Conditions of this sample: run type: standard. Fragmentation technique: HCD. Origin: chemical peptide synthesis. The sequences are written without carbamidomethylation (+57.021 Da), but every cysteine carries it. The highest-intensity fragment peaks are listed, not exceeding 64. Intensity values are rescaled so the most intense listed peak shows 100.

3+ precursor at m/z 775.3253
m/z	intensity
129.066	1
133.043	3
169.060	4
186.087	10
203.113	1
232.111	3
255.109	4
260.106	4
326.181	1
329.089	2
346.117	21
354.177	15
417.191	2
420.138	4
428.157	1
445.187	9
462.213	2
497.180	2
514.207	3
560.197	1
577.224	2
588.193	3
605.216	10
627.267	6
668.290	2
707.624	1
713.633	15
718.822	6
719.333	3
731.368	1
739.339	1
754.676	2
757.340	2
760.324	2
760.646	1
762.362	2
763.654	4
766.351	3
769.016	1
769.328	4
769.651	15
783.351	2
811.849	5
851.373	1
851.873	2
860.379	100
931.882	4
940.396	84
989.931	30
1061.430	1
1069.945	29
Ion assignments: y15++ 860.379 | y16++ 940.396 | y17++ 989.931 | y18++ 1069.945 | b3 346.117 | parent-NH3+++ 769.651 | y18+++ 713.633 | b5 605.216 | b2 186.087 | b4 445.187 | y12++ 718.822 | y14++ 811.849 | b2-NH3 169.060 | parent-H2O+++ 769.328 | internal CV 260.106 | y16-NH3++ 931.882 | internal CVC 420.138 | internal CV-CO 232.111 | imm. C(cam) 133.043 | b5-NH3 588.193 | a4 417.191 | y15-NH3++ 851.873 | a5 577.224 | y13++ 783.351 | y6 762.362 | b3-NH3 329.089 | y11++ 668.290 | y15-H2O++ 851.373 | y18-NH3++ 1061.430 | b4-NH3 428.157
Putative IDs:
#1 GQCVCPGETNACLDAERACR (probable)
Modifications: only the fixed ones | Bonds covered: 9 of 19 | Measured neutral mass: 2322.954 Da | Residues whose order the peaks leave open: G1-Q2, N10-D14, A15-R20